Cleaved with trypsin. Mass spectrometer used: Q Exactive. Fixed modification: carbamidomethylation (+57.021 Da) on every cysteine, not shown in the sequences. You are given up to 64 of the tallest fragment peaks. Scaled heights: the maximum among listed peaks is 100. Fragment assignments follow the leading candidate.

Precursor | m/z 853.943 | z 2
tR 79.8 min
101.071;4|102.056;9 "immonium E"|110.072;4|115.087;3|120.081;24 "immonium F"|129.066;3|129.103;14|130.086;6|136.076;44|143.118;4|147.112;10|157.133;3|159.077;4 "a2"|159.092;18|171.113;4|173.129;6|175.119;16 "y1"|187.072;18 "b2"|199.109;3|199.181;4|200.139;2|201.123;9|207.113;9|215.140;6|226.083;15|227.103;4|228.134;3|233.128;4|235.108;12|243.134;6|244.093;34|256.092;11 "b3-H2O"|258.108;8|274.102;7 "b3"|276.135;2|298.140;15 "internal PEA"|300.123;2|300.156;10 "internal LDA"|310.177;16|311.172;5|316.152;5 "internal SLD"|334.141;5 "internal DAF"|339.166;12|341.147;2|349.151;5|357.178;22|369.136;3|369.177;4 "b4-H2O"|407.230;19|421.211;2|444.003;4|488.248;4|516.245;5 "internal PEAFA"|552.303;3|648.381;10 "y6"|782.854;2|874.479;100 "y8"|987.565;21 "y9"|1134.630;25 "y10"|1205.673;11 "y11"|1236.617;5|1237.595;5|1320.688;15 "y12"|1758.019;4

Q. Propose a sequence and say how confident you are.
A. GESLDAFIPEAFALAR (prob. 0.99)

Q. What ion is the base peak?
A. What appears at m/z 874.479 is y8, namely the last 8 residues (PEAFALAR), charge 1+.

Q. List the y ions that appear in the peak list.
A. y1, y6, y8, y9, y10, y11 and y12.

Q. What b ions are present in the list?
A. b2 and b3.

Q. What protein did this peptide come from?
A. Protein translocase subunit SecA (secA, A0AA87NRB2, Treponema medium), residues 58 to 73.